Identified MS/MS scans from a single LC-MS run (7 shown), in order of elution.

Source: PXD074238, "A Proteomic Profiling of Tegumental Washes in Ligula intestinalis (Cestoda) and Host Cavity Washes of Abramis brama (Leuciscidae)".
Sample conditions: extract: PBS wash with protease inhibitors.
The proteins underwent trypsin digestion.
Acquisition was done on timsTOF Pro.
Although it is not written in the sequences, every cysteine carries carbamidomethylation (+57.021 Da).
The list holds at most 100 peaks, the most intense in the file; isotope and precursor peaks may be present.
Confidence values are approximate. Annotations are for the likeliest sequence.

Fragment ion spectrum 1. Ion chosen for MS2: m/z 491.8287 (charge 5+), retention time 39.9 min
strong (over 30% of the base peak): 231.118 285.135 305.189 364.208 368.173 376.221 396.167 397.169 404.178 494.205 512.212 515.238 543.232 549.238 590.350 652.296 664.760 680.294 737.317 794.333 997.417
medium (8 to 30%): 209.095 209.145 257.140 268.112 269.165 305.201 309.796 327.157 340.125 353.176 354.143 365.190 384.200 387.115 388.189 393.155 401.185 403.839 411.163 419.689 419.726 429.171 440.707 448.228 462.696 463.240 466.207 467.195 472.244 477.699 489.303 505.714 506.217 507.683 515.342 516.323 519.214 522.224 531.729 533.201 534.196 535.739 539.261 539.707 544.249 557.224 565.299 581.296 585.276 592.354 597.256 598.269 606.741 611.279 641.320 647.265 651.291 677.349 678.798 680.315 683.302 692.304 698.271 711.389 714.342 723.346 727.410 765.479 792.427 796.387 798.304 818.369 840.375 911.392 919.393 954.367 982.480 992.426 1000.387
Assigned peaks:
| m/z | ion |
|---|---|
| 376.22 | y4 |
| 489.30 | y5 |
| 590.35 | y6 |
| 727.41 | y7 |
| 364.21 | y7(2+) |
| 472.24 | y9(2+) |
| 723.35 | y14(2+) |
| 396.17 | b3 |
| 543.23 | b4 |
| 680.29 | b5 |
| 505.71 | b8(2+) |
| 549.24 | b9(2+) |
| 606.74 | b10(2+) |
| 419.73 | y8-18(2+) |
| 463.24 | y9-18(2+) |
| 982.48 | y10-18 |
| 714.34 | y14-18(2+) |
| 992.43 | b8-18 |
| 368.17 | a3 |
| 515.24 | a4 |
| 652.30 | a5 |
| 354.14 | internal SEH |
| 411.16 | internal GSEH |
| 506.22 | b8(2+) iso1 |
Top candidate: [Gln->pyro-Glu]-QFHFHWGSSDDKGSEHTIAGTK (confident)
Mods: cyclisation to pyroglutamate on the N-terminus

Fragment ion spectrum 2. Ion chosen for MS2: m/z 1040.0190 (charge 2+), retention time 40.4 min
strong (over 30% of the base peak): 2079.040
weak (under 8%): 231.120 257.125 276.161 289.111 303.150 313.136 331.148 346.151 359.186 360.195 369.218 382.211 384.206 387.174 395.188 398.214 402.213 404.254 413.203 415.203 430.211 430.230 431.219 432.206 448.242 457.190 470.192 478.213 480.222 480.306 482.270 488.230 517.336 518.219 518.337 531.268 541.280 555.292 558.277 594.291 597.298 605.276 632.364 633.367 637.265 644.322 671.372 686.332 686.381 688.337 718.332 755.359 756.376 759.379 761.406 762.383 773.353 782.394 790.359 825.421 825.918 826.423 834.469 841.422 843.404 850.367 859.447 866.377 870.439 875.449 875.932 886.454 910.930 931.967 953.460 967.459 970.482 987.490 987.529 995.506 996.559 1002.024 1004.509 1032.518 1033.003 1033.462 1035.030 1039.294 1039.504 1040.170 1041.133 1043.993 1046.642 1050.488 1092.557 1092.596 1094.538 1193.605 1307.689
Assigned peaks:
| m/z | ion |
|---|---|
| 276.16 | y2 |
| 404.25 | y3 |
| 517.34 | y4 |
| 632.36 | y5 |
| 761.41 | y6 |
| 995.51 | y8 |
| 1092.56 | y9 |
| 1193.61 | y10 |
| 597.30 | y10(2+) |
| 825.42 | y14(2+) |
| 1004.51 | y17(2+) |
| 331.15 | b3 |
| 430.21 | b4 |
| 558.28 | b5 |
| 686.33 | b6 |
| 773.35 | b7 |
| 886.45 | b8 |
| 987.49 | b9 |
| 931.97 | y16-17(2+) |
| 313.14 | b3-18 |
| 755.36 | b7-18 |
| 970.48 | b9-17 |
| 303.15 | a3 |
| 2079.04 | p |
Top candidate: AQMVQQSLTPYAEDLKEK (fairly confident)
Mods: none

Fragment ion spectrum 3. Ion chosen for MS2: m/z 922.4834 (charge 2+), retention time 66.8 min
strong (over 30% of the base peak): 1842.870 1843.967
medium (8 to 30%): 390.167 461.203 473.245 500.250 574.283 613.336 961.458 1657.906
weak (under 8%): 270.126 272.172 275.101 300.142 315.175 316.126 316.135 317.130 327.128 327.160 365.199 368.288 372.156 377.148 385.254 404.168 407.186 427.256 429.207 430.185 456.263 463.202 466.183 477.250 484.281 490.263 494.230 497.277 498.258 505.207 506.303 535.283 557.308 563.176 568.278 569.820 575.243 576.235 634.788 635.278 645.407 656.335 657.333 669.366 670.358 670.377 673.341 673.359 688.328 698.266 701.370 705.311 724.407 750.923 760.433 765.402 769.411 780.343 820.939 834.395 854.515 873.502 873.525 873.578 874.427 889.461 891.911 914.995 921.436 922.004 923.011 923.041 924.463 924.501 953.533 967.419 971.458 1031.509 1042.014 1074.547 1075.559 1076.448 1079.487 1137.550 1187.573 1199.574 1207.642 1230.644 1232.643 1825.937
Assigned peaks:
| m/z | ion |
|---|---|
| 272.17 | y2 |
| 385.25 | y3 |
| 645.41 | y5 |
| 760.43 | y6 |
| 873.53 | y7 |
| 569.82 | y9(2+) |
| 1657.91 | y14 |
| 834.40 | b8 |
| 971.46 | b9 |
| 1199.57 | b11 |
| 497.28 | y8-17(2+) |
| 820.94 | y14-17(2+) |
| 327.13 | b4-18 |
| 575.24 | b6-18 |
| 688.33 | b7-18 |
| 1843.97 | p |
Top candidate: ADSAFTLQHLDFLIPR (fairly confident)
Mods: none

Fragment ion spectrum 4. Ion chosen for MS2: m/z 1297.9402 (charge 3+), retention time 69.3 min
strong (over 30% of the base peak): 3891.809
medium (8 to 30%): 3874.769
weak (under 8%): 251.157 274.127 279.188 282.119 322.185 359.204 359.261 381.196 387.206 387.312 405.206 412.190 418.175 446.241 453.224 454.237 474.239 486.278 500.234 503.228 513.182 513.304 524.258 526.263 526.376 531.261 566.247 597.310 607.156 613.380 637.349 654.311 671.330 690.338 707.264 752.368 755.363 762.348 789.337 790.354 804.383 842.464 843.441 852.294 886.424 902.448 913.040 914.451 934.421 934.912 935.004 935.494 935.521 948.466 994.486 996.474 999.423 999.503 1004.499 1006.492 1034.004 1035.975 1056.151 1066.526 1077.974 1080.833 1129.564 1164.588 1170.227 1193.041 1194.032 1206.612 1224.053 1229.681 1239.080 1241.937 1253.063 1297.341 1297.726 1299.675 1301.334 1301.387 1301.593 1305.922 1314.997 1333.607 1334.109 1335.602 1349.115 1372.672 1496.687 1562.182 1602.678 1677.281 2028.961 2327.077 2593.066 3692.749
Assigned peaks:
| m/z | ion |
|---|---|
| 322.19 | y2 |
| 453.22 | y3 |
| 524.26 | y4 |
| 637.35 | y5 |
| 752.37 | y6 |
| 994.49 | y8 |
| 274.13 | b3 |
| 387.21 | b4 |
| 474.24 | b5 |
| 902.45 | b9 |
| 1129.56 | b11 |
| 1372.67 | b14 |
| 755.36 | b15(2+) |
| 2327.08 | b23 |
| 654.31 | y11-17(2+) |
| 671.33 | b7-18 |
| 1004.50 | b20-18(2+) |
| 446.24 | a5 |
| 3891.81 | p |
Top candidate: MAAISQSNVNLVGSHCGVSIGEDGPSQMALEDLAMFR (fairly confident)
Mods: only the fixed ones

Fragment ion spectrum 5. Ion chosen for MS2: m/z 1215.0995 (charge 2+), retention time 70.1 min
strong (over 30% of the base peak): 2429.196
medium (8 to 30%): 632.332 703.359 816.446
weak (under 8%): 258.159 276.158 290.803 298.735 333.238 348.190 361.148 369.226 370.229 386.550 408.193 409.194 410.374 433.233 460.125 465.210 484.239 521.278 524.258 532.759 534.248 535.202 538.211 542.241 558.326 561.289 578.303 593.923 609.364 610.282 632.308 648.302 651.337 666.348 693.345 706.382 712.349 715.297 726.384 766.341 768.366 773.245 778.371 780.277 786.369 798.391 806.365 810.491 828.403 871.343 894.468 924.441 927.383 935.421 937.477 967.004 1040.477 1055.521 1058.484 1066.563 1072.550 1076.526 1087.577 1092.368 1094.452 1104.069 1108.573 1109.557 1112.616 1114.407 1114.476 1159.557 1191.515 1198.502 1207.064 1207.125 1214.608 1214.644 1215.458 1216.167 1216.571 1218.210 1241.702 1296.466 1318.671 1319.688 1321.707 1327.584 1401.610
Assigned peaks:
| m/z | ion |
|---|---|
| 276.16 | y2 |
| 561.29 | y5 |
| 632.33 | y6 |
| 703.36 | y7 |
| 816.45 | y8 |
| 521.28 | b4 |
| 578.30 | b5 |
| 828.40 | b7 |
| 1058.48 | b9 |
| 1401.61 | b12 |
| 1040.48 | b9-18 |
| 2429.20 | p |
Top candidate: IPFYGSYTEMDPVIIAAEGVEK (fairly confident)
Mods: none

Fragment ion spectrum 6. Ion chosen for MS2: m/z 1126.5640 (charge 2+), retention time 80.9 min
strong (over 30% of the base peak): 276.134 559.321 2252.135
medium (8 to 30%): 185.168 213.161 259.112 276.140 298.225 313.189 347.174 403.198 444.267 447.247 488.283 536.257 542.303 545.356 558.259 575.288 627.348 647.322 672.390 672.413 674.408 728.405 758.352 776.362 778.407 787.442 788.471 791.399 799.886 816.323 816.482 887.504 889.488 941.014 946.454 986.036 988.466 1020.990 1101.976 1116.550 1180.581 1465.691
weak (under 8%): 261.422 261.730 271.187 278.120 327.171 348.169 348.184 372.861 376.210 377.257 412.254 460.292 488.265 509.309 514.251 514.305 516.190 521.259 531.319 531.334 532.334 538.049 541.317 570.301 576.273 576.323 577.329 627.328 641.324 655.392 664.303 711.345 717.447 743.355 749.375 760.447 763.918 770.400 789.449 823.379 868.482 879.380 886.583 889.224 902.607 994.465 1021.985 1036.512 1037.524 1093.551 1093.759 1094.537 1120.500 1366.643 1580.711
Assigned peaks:
| m/z | ion |
|---|---|
| 647.32 | y5 |
| 776.36 | y6 |
| 1036.51 | y8 |
| 1093.55 | y9 |
| 1180.58 | y10 |
| 1366.64 | y12 |
| 1465.69 | y13 |
| 1580.71 | y14 |
| 213.16 | b2 |
| 758.35 | y6-18 |
| 988.47 | b18-17(2+) |
| 185.17 | a2 |
| 1037.52 | y8 iso1 |
Top candidate: LVFKALDVDASGFIEEEELK (fairly confident)
Mods: none

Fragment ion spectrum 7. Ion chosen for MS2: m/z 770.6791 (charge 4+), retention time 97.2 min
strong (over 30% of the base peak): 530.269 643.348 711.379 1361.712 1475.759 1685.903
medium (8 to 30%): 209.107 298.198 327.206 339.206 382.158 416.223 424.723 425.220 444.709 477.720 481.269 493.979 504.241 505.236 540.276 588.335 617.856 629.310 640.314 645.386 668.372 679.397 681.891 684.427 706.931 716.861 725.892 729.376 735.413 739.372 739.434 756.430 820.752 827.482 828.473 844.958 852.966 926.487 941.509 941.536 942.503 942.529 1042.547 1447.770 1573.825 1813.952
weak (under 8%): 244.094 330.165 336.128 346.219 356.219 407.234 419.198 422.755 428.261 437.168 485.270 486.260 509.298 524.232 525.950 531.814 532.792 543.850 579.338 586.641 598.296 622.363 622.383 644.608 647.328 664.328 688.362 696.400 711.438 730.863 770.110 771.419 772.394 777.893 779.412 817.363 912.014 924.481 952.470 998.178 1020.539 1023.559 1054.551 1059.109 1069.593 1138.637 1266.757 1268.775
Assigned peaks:
| m/z | ion |
|---|---|
| 416.22 | y4 |
| 530.27 | y5 |
| 643.35 | y6 |
| 756.43 | y7 |
| 827.48 | y8 |
| 941.51 | y9 |
| 1266.76 | y12 |
| 681.89 | y25(4+) |
| 209.11 | b2 |
| 598.30 | b5 |
| 711.38 | b6 |
| 424.72 | b7(2+) |
| 481.27 | b8(2+) |
| 588.34 | b10(2+) |
| 1361.71 | b12 |
| 1475.76 | b13 |
| 1685.90 | b15 |
| 1813.95 | b16 |
| 924.48 | y9-17 |
| 1023.56 | y10-17 |
| 579.34 | b10-18(2+) |
| 729.38 | b13-18(2+) |
| 777.89 | b14-18(2+) |
| 1447.77 | a13 |
| 244.09 | internal EN |
| 356.22 | internal EII |
Top candidate: HAFEIIHLLTGENPLQILVNAIINSGPR (confident)
Mods: none